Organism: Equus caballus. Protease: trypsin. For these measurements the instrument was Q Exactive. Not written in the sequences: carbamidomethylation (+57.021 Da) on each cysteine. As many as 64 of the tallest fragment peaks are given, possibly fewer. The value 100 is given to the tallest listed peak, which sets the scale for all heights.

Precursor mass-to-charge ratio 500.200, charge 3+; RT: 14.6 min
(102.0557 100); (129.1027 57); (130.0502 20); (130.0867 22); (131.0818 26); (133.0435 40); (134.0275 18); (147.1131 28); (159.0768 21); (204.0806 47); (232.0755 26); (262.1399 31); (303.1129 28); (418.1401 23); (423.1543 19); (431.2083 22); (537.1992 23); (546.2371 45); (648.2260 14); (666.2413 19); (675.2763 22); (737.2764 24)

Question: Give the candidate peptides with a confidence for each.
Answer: KCAADESAEN(deam)CDK (very likely, 95%)

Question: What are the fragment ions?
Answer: 102.0557 (Imm-E), 129.1027 (y1-H2O), 546.2371 (b5), 133.0435 (Imm-C(cam)), 262.1399 (y2), 303.1129 (int(CAA)), 147.1131 (y1), 737.2764 (y6), 537.1992 (y4), 418.1401 (int(CAAD)), 675.2763 (b6), 130.0867 (y1-NH3), 431.2083 (b4), 666.2413 (y5), 648.2260 (y5-H2O)

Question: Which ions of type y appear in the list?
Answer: y1, y2, y4, y5 and y6.

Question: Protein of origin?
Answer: Albumin (ALB, P35747), residues 76 to 88.

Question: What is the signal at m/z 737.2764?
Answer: The peak at m/z 737.2764 belongs to y6, i.e. the last 6 residues (AENCDK), charge 1+.